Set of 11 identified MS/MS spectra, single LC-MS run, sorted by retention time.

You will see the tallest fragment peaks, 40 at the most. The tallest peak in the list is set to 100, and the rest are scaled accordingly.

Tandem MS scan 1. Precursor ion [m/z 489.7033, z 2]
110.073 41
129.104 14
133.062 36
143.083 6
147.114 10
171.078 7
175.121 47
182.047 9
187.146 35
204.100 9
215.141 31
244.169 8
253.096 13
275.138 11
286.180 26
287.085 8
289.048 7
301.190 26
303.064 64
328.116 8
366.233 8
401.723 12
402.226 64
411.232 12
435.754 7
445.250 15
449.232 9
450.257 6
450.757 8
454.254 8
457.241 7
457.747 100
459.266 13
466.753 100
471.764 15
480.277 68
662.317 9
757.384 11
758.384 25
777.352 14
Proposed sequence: HDM[Oxidation]YDGPK
Estimated confidence: 90%
Bond coverage: 4 of 7
From protein: LD24793p (Ref1, Q9V3E7)
Organism: Drosophila melanogaster
What each peak is:
* 110.073 = H immonium
* 129.104 = y1-H2O
* 147.114 = y1
* 244.169 = y2
* 253.096 = b2
* 301.190 = y3
* 662.317 = y6-CH4SO

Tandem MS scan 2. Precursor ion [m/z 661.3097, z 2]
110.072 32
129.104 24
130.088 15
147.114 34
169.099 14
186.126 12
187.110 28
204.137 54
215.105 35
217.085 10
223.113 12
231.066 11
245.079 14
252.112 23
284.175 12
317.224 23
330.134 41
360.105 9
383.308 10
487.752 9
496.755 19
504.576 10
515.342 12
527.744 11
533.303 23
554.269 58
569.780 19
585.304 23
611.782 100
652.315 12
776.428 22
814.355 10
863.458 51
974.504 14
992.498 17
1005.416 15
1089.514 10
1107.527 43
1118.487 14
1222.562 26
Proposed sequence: VDDESDKSELGK
Estimated confidence: 99%
Bond coverage: 9 of 11
From protein: Nuclear migration protein nudC (nudC, Q9VVA6)
Organism: Drosophila melanogaster
What each peak is:
* 129.104 = y1-H2O
* 130.088 = y1-NH3
* 147.114 = y1
* 186.126 = y2-H2O
* 187.110 = a2
* 204.137 = y2
* 215.105 = b2
* 217.085 = internal ES
* 231.066 = internal DD
* 245.079 = internal DE
* 317.224 = y3
* 330.134 = b3
* 487.752 = y9-H2O^2
* 496.755 = y9^2
* 533.303 = y5
* 554.269 = y10^2
* 611.782 = y11^2
* 652.315 = p-H2O^2
* 776.428 = y7
* 863.458 = y8
* 992.498 = y9
* 1005.416 = b9
* 1089.514 = y10-H2O
* 1107.527 = y10
* 1118.487 = b10
* 1222.562 = y11

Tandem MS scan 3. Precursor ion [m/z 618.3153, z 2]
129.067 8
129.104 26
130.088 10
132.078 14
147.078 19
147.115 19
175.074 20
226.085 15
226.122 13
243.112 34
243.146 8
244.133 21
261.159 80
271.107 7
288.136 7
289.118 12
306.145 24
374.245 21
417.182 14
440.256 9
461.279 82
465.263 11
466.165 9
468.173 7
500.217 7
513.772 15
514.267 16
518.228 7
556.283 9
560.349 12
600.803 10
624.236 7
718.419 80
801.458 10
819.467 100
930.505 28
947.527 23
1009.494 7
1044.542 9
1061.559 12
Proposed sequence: SSNQTTGVSINK
Estimated confidence: 99%
Bond coverage: 9 of 11
From protein: Eukaryotic translation initiation factor 3 subunit A (eIF3a, Q9VN25)
Organism: Drosophila melanogaster
What each peak is:
* 129.104 = y1-H2O
* 130.088 = y1-NH3
* 147.078 = a2
* 147.115 = y1
* 175.074 = b2
* 243.112 = internal NQ
* 244.133 = y2-NH3
* 261.159 = y2
* 271.107 = b3-H2O
* 289.118 = b3
* 374.245 = y3
* 417.182 = b4
* 461.279 = y4
* 465.263 = y9-H2O^2
* 500.217 = b5-H2O
* 518.228 = b5
* 560.349 = y5
* 718.419 = y7
* 801.458 = y8-H2O
* 819.467 = y8
* 930.505 = y9-NH3
* 947.527 = y9
* 1044.542 = y10-NH3

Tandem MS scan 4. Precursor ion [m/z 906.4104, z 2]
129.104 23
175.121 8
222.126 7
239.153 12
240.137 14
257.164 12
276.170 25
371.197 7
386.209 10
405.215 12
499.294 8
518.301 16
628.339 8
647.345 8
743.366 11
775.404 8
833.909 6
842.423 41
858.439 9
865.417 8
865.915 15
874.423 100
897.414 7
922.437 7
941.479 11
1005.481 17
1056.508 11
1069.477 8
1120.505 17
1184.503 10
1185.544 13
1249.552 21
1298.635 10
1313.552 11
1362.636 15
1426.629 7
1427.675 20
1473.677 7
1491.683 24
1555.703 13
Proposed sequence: KQELEDM[Oxidation]M[Oxidation]QELETR
Estimated confidence: 99%
Bond coverage: 12 of 13
What each peak is:
* 175.121 = y1
* 239.153 = b2-H2O
* 240.137 = b2-NH3
* 257.164 = b2
* 276.170 = y2
* 371.197 = internal QEL
* 386.209 = b3
* 405.215 = y3
* 499.294 = b4
* 518.301 = y4
* 628.339 = b5
* 647.345 = y5
* 743.366 = b6
* 775.404 = y6
* 858.439 = y7-CH4SO
* 874.423 = p-CH4SO^2
* 897.414 = p-H2O^2
* 922.437 = y7
* 1005.481 = y8-CH4SO
* 1069.477 = y8
* 1120.505 = y9-CH4SO
* 1184.503 = y9
* 1249.552 = y10-CH4SO
* 1313.552 = y10
* 1362.636 = y11-CH4SO
* 1426.629 = y11
* 1491.683 = y12-CH4SO

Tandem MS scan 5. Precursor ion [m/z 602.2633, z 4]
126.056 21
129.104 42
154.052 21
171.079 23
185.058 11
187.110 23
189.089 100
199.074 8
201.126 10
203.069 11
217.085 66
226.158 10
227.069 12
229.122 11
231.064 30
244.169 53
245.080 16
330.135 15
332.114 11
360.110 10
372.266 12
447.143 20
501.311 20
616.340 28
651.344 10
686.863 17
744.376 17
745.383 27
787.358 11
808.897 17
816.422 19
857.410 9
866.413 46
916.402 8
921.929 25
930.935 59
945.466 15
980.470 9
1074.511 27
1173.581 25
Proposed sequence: SEDDVEDEDAKVEEAEDEKPK
Estimated confidence: 99%
Bond coverage: 18 of 20
From protein: Heat shock protein 83 (Gp93, Q9VAY2)
Organism: Drosophila melanogaster
What each peak is:
* 129.104 = y1-H2O
* 189.089 = a2
* 199.074 = b2-H2O
* 201.126 = internal VE-CO
* 203.069 = internal DD-CO
* 217.085 = b2
* 226.158 = y2-H2O
* 227.069 = internal ED-H2O
* 229.122 = internal VE
* 231.064 = internal DD
* 244.169 = y2
* 245.080 = internal ED
* 330.135 = internal DDV
* 332.114 = b3
* 360.110 = internal EDD
* 372.266 = y3
* 447.143 = b4
* 501.311 = y4
* 616.340 = y5
* 651.344 = y11^2
* 686.863 = y12^2
* 744.376 = y13^2
* 745.383 = y6
* 808.897 = y14^2
* 816.422 = y7
* 857.410 = y15-H2O^2
* 866.413 = y15^2
* 921.929 = y16-H2O^2
* 930.935 = y16^2
* 945.466 = y8
* 980.470 = y17^2
* 1074.511 = y9
* 1173.581 = y10

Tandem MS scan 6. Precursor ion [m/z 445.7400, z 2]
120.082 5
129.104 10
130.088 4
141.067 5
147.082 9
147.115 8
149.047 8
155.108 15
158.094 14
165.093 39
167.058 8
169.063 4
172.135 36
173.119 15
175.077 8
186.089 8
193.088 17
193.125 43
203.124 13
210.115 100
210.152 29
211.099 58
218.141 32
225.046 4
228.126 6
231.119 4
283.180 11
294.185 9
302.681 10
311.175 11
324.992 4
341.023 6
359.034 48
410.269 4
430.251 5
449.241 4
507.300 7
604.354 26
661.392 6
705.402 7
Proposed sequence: NATPGGVFK
Estimated confidence: 99%
Bond coverage: 5 of 8
From protein: Pinin, isoform B (Pnn, A8JQW3)
Organism: Drosophila melanogaster
What each peak is:
* 120.082 = F immonium
* 129.104 = y1-H2O
* 130.088 = y1-NH3
* 147.115 = y1
* 158.094 = a2
* 169.063 = b2-NH3
* 186.089 = b2
* 294.185 = y2
* 302.681 = y6^2
* 507.300 = y5
* 604.354 = y6
* 705.402 = y7

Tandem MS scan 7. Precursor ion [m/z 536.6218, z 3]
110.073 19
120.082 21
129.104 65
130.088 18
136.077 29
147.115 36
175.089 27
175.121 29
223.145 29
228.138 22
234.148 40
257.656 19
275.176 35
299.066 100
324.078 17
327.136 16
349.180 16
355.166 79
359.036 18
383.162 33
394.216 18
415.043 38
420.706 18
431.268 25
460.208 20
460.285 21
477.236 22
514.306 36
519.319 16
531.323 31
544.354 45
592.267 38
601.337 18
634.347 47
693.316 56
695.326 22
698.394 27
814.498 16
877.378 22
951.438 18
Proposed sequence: LGGHNSEQQIIGVAGK
Estimated confidence: 90%
Bond coverage: 7 of 15
What each peak is:
* 110.073 = H immonium
* 129.104 = y1-H2O
* 130.088 = y1-NH3
* 147.115 = y1
* 228.138 = b3
* 275.176 = y3
* 431.268 = y5
* 544.354 = y6
* 695.326 = b7
* 951.438 = b9

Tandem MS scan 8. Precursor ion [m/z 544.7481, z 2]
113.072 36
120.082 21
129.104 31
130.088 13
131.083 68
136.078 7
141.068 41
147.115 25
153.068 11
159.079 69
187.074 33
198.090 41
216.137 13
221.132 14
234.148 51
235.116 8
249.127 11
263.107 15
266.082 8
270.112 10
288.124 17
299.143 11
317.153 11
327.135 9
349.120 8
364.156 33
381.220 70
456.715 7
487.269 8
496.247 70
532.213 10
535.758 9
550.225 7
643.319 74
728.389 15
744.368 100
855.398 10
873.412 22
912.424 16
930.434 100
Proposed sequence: GTGETFDFSK
Estimated confidence: 99%
Bond coverage: 8 of 9
From protein: Rab GDP dissociation inhibitor (Gdi, Q24349)
Organism: Drosophila melanogaster
What each peak is:
* 120.082 = F immonium
* 129.104 = y1-H2O
* 130.088 = y1-NH3
* 131.083 = a2
* 141.068 = b2-H2O
* 147.115 = y1
* 159.079 = b2
* 187.074 = internal GE
* 198.090 = b3-H2O
* 216.137 = y2-H2O
* 221.132 = internal TF-CO
* 234.148 = y2
* 249.127 = internal TF
* 263.107 = internal FD
* 270.112 = internal TGE-H2O
* 288.124 = internal TGE
* 327.135 = b4-H2O
* 364.156 = internal TFD
* 381.220 = y3
* 456.715 = y8-H2O^2
* 496.247 = y4
* 643.319 = y5
* 744.368 = y6
* 855.398 = y7-H2O
* 873.412 = y7
* 912.424 = y8-H2O
* 930.434 = y8

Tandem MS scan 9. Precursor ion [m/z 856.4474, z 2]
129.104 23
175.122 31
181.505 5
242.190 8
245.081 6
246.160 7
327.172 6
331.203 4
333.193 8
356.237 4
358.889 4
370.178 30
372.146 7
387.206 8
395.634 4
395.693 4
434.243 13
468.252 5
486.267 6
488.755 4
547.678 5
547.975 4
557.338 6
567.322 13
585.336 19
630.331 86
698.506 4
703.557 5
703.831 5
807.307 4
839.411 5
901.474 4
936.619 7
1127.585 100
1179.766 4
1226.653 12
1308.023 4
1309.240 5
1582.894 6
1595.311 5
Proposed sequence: EDLKVPEGELGEQLR
Estimated confidence: 90%
Bond coverage: 6 of 14
From protein: Eukaryotic translation initiation factor 5A (eEF5, Q9GU68)
Organism: Drosophila melanogaster
What each peak is:
* 175.122 = y1
* 245.081 = b2
* 468.252 = b4-H2O
* 486.267 = b4
* 557.338 = a5
* 567.322 = b5-H2O
* 585.336 = b5
* 901.474 = y8
* 1127.585 = y10
* 1226.653 = y11
* 1582.894 = y14

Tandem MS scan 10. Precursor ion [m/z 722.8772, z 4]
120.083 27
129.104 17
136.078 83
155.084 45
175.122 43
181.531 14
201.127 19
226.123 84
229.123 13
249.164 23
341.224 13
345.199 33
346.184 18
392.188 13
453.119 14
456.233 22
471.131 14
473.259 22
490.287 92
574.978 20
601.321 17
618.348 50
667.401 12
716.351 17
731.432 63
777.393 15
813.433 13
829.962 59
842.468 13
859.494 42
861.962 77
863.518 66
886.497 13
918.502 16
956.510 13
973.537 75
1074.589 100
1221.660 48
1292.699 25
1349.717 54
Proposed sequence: ISYLGQDLYIPTM[Oxidation]EQEKPVHELIR
Estimated confidence: 90%
Bond coverage: 8 of 23
From protein: Branched-chain-amino-acid aminotransferase (Bcat, Q9VYD5)
Organism: Drosophila melanogaster
What each peak is:
* 136.078 = Y immonium
* 175.122 = y1
* 201.127 = b2
* 346.184 = b3-H2O
* 392.188 = internal DLY
* 574.978 = y14^3
* 667.401 = y5
* 777.393 = b7
* 813.433 = y13^2
* 829.962 = y14-CH4SO^2
* 861.962 = y14^2
* 863.518 = y7
* 918.502 = y15^2

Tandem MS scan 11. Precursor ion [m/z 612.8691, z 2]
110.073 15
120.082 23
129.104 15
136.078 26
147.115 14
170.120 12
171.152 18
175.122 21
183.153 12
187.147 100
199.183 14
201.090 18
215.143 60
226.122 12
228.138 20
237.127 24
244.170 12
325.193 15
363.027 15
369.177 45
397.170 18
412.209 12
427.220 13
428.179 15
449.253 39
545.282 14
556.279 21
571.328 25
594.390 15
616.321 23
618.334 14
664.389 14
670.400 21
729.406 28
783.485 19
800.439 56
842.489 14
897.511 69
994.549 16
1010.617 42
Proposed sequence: TLLNLVSHLSK
Estimated confidence: 99%
Bond coverage: 5 of 10
From protein: V-type proton ATPase subunit H (VhaSFD, Q9V3J1)
Organism: Drosophila melanogaster
What each peak is:
* 110.073 = H immonium
* 129.104 = y1-H2O
* 147.115 = y1
* 187.147 = a2
* 215.143 = b2
* 228.138 = internal LN
* 571.328 = y5
* 670.400 = y6
* 783.485 = y7
* 1010.617 = y9

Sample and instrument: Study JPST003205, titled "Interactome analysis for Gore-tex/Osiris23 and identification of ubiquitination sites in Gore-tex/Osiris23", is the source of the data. The origin of the sample is Drosophila melanogaster. Recorded for this sample: strain: Schneider 2 (S2) cells; material: cultured cells; medium: Sf-900II serum-free medium. The proteins were cleaved with trypsin.